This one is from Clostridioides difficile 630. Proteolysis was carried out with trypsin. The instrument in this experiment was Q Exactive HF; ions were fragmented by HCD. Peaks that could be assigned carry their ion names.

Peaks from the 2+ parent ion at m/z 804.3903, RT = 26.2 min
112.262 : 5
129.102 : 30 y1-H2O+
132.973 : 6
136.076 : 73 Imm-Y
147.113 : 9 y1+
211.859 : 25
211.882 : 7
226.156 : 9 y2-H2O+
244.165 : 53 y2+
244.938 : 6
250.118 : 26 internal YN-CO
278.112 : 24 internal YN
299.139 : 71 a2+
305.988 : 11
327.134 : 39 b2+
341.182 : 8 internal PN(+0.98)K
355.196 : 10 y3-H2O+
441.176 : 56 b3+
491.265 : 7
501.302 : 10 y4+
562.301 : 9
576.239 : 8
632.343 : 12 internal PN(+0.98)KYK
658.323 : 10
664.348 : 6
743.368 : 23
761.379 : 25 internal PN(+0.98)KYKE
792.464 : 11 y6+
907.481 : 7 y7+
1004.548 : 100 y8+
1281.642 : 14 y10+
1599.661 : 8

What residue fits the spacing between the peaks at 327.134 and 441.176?
The gap amounts to 114.042; the matching residue is asparagine (N) at residue mass 114.043.

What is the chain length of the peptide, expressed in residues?
Its length is 12 residues.

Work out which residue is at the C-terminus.
That is lysine (K).

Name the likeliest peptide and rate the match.
YYNYPN(+0.98)KYKEPK
Reliability: near certain, 98%

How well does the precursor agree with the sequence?
The error is -0.4 ppm, given a calculated m/z of 804.3907.

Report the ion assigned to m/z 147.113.
Peak m/z 147.113 -> y1+: the last residue (K), charge 1+.